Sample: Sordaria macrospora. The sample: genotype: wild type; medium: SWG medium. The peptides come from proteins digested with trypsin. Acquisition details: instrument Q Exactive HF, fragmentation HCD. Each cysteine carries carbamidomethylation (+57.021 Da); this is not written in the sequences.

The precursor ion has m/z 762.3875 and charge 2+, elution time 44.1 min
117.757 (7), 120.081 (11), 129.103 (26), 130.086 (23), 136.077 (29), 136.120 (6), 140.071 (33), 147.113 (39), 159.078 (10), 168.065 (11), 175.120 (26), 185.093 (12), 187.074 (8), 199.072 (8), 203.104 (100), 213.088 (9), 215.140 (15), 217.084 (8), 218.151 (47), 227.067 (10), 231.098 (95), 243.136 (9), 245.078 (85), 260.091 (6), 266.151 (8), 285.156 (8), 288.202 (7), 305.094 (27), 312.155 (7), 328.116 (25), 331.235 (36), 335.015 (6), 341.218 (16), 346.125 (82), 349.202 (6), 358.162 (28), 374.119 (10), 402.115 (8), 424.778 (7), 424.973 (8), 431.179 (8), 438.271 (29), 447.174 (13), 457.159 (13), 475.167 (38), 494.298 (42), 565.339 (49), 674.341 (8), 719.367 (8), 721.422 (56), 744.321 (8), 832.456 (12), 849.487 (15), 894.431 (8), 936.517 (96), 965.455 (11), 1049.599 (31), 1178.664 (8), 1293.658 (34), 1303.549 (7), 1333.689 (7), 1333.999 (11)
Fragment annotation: {"y1 +K": 147.113, "y2 +A": 218.151, "y3 +L": 331.235, "y4 +Y": 494.298, "y5 +A": 565.339, "y7 +GV": 721.422, "y8 +Q": 849.487, "y9 +S": 936.517, "y10 +L": 1049.599, "y12 +DE": 1293.658, "b2 +TE": 231.098, "b3 +D": 346.125, "b4 +E": 475.167, "y1-H2O": 129.103, "y1-NH3": 130.086, "y8-NH3": 832.456, "b2-H2O": 213.088, "b3-H2O": 328.116, "b4-H2O": 457.159, "a2": 203.104, "a4": 447.174, "internal-EL-CO": 215.140, "internal-ED-CO": 217.084, "internal-ED-H2O": 227.067, "internal-EL": 243.136, "internal-ED": 245.078, "internal-QGV": 285.156, "internal-DEL": 358.162, "internal-EDE": 374.119, "imm Y": 136.077}
Leading candidate: TEDELSQGVAYLAK
Confidence: very high, 99%
Mods: none
Molecular formula: C66H106N16O25
Calculated mass: 1522.7515 Da
Bonds covered: 11 of 13
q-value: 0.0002
From protein: FAD-binding PCMH-type domain-containing protein (SMACR_00519, A0A8S8ZZI6)
Residues: 64-77
Neutral mass: 1522.760 Da